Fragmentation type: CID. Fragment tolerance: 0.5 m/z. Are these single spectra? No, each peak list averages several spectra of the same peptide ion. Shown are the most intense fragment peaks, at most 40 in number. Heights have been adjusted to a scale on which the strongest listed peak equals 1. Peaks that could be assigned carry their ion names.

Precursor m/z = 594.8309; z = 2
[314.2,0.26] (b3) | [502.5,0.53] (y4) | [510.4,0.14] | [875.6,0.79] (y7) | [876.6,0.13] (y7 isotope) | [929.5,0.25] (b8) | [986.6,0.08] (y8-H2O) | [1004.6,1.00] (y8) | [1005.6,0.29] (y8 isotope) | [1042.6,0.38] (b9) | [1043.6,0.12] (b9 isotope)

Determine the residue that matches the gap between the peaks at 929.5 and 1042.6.
The gap comes to 113.1. The residue that fits is leucine or isoleucine (L/I), residue mass 113.1.

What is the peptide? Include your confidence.
#1 ALEMIEELLK (confidence 99%)

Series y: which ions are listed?
y4, y7 and y8.

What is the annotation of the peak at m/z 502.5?
The peak at m/z 502.5 comes from y4, that is, the last 4 residues (ELLK), charge 1+.